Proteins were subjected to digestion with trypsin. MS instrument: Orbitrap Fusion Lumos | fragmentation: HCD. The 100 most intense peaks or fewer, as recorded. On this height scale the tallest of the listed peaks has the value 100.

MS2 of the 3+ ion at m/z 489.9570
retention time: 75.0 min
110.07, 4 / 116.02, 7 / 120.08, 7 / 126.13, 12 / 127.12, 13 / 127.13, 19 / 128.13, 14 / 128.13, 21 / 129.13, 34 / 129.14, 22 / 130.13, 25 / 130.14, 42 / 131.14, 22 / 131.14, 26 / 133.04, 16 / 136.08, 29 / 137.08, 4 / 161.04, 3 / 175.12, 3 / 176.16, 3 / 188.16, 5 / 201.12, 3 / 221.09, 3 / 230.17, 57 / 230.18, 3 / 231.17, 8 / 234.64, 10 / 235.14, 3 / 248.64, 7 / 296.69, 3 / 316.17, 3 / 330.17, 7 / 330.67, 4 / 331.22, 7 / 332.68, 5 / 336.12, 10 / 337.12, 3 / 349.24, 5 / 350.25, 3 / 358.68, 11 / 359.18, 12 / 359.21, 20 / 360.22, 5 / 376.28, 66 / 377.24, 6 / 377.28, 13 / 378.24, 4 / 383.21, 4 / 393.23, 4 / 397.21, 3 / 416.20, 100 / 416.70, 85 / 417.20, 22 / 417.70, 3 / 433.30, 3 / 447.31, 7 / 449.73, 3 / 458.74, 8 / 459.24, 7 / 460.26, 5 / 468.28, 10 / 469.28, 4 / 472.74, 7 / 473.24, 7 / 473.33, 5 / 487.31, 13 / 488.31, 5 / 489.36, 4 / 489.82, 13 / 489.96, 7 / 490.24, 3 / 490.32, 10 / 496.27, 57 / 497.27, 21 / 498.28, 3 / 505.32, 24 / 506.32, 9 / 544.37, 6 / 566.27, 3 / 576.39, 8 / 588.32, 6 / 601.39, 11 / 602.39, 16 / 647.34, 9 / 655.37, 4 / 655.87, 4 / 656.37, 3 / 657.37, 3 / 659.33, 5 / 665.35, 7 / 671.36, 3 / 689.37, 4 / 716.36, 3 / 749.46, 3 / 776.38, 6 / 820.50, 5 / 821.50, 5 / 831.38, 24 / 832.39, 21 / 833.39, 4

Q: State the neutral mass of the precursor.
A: Evaluating 3 × (m/z − 1.00728) gives 1466.849 Da.

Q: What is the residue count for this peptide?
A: 8 amino acid residues.

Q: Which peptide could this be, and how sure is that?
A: (tmt)-YRDEVSLK(tmt) (prob. 99%)

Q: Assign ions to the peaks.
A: 376.28 = y1; 230.17 = tag ion; 130.14 = reporter ion; 129.13 = reporter ion; 136.08 = imm. Y; 131.14 = reporter ion; 130.13 = reporter ion; 131.14 = reporter ion; 129.14 = reporter ion; 128.13 = reporter ion; 359.21 = y7+++; 127.13 = reporter ion; 128.13 = reporter ion; 377.28 = y1 isotope; 127.12 = reporter ion; 126.13 = reporter ion; 647.34 = b3-NH3; 231.17 = tag ion isotope; 576.39 = y3; 489.96 = p+++; 776.38 = b4-NH3; 332.68 = b3++; 393.23 = b1; 137.08 = imm. Y isotope; 397.21 = b4++
Another precursor seems to contribute: (tmt)-EHYGDLADC(cam)C(cam)EK(tmt)/4 at m/z 489.48, with 496.27 = b2; 505.32 = y2; 659.33 = b3; 665.35 = y3; 716.36 = b4; 831.38 = b5